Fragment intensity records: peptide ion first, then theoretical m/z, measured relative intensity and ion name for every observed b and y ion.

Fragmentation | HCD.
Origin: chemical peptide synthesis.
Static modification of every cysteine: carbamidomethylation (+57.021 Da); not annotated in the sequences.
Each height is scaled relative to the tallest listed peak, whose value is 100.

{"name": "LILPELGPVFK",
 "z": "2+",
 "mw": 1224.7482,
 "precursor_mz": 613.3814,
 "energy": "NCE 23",
 "peaks": [[147.11, 1, "y1+"], [227.18, 67, "b2+"], [294.18, 2, "y2+"], [340.26, 32, "b3+"], [437.31, 1, "b4+"], [443.76, 57, "y8++"], [490.30, 2, "y4+"], [500.30, 71, "y9++"], [547.32, 6, "y5+"], [566.35, 1, "b5+"], [660.41, 3, "y6+"], [679.44, 2, "b6+"], [736.46, 1, "b7+"], [789.45, 3, "y7+"], [886.50, 100, "y8+"], [932.58, 1, "b9+"], [999.59, 28, "y9+"], [1079.65, 1, "b10+"], [1112.67, 1, "y10+"]]}

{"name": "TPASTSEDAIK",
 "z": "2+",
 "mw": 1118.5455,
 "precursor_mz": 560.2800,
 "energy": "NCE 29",
 "peaks": [[147.11, 51, "y1+"], [199.11, 30, "b2+"], [260.20, 7, "y2+"], [270.14, 15, "b3+"], [331.23, 11, "y3+"], [357.18, 12, "b4+"], [458.22, 8, "b5+"], [509.76, 100, "y10++"], [662.34, 21, "y6+"], [763.38, 20, "y7+"], [850.42, 40, "y8+"], [921.45, 43, "y9+"]]}

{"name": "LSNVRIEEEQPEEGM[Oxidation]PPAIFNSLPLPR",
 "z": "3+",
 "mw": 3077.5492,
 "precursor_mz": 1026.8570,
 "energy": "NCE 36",
 "peaks": [[175.12, 10, "y1+"], [201.12, 10, "b2+"], [272.17, 10, "y2+"], [482.31, 37, "y4+"], [661.39, 55, "y12++"], [682.42, 7, "y6+"], [796.47, 7, "y7+"], [812.46, 17, "b7+"], [941.51, 7, "b8+"], [943.54, 37, "y8+"], [1056.62, 19, "y9+"], [1070.55, 32, "b9+"], [1127.66, 17, "y10+"], [1198.61, 57, "b10+"], [1224.71, 44, "y11+"], [1321.76, 100, "y12+"]]}

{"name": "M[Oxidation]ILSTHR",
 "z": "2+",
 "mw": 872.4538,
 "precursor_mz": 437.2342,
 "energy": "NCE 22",
 "peaks": [[175.12, 36, "y1+"], [261.13, 35, "b2+"], [374.21, 11, "b3+"], [500.26, 50, "y4+"], [613.34, 100, "y5+"]]}

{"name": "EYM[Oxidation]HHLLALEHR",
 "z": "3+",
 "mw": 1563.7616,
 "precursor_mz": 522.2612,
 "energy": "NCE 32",
 "peaks": [[156.59, 2, "y2++"], [175.12, 21, "y1+"], [277.66, 9, "y4++"], [293.11, 2, "b2+"], [312.18, 45, "y2+"], [313.17, 13, "y5++"], [357.64, 4, "b5++"], [369.72, 7, "y6++"], [414.18, 8, "b6++"], [426.26, 4, "y7++"], [440.15, 1, "b3+"], [441.22, 30, "y3+"], [470.72, 8, "b7++"], [494.79, 13, "y8++"], [506.24, 6, "b8++"], [554.30, 46, "y4+"], [563.32, 15, "y9++"], [577.21, 1, "b4+"], [625.34, 100, "y5+"], [636.84, 13, "y10++"], [714.27, 12, "b5+"], [718.37, 5, "y11++"], [738.43, 46, "y6+"], [827.35, 5, "b6+"], [851.51, 12, "y7+"], [940.43, 1, "b7+"], [988.57, 5, "y8+"], [1011.47, 2, "b8+"]]}

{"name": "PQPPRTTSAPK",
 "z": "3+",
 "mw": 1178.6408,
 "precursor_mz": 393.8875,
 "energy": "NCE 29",
 "peaks": [[147.11, 3, "y1+"], [226.12, 24, "b2+"], [244.17, 17, "y2+"], [429.25, 5, "y8++"], [433.23, 2, "b8++"], [468.75, 8, "b9++"], [477.77, 100, "y9++"], [541.80, 6, "y10++"], [857.48, 3, "y8+"]]}

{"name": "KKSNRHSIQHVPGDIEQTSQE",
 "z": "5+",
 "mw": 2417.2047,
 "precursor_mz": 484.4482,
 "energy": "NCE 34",
 "peaks": [[129.10, 72, "b2++"], [148.06, 54, "y1+"], [251.15, 1, "b6+++"], [257.20, 2, "b2+"], [276.12, 7, "y2+"], [363.15, 5, "y3+"], [376.22, 2, "b6++"], [406.23, 16, "b10+++"], [419.74, 3, "b7++"], [439.25, 7, "b11+++"], [464.20, 3, "y4+"], [476.28, 6, "b8++"], [490.61, 6, "b13+++"], [528.95, 100, "b14+++"], [540.31, 16, "b9++"], [566.64, 11, "b15+++"], [592.26, 3, "y5+"], [608.84, 50, "b10++"], [609.66, 14, "b16+++"], [652.35, 5, "b17+++"], [658.37, 71, "b11++"], [706.90, 1, "b12++"], [792.92, 37, "b14++"], [849.46, 9, "b15++"], [913.98, 7, "b16++"], [1079.61, 2, "b9+"]]}